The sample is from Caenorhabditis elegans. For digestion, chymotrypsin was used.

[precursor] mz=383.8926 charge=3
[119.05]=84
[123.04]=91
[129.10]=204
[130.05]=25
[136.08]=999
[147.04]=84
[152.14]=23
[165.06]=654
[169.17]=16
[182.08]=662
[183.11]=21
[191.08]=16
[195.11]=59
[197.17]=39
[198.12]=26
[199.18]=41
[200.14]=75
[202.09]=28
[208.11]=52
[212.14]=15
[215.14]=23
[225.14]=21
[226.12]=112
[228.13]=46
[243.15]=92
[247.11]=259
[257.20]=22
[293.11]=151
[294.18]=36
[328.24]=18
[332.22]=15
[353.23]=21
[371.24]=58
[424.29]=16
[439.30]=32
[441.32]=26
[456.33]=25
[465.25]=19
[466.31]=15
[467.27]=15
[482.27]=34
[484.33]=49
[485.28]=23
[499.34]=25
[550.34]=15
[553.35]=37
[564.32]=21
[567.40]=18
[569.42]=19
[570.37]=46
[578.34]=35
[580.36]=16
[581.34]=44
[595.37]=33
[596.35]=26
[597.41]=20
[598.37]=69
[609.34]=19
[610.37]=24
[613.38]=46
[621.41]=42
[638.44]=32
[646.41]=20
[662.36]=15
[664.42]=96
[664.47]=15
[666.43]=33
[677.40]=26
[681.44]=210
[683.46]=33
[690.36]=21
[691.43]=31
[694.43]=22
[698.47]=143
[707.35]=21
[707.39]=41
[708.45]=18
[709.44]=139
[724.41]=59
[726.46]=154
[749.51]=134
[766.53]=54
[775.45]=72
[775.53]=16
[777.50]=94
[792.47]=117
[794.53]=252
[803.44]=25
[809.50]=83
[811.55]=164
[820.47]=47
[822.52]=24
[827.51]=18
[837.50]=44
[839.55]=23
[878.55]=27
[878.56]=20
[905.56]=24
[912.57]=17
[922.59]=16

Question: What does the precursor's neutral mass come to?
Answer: 1148.656 Da = 3 × (m/z − 1.00728).

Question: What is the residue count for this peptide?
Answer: A total of 9 residues.

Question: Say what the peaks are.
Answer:
182.08,y1 +Y
243.15,b2 +KN
371.24,b3 +K
499.34,b4 +K
613.38,b5 +N
726.46,b6 +L
839.55,b7 +I
293.11,y2-H2O
225.14,b2-H2O
226.12,b2-NH3
353.23,b3-H2O
595.37,b5-H2O
596.35,b5-NH3
708.45,b6-H2O
709.44,b6-NH3
822.52,b7-NH3
698.47,a6
811.55,a7
484.33,KKNL internal
485.28,NKKN internal
136.08,imm Y

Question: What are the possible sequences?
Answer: KNKKNLIEY 99%

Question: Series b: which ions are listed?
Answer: b2, b3, b4, b5, b6 and b7.

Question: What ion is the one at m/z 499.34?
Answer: m/z 499.34 = b4; the first 4 residues (KNKK), charge 1+.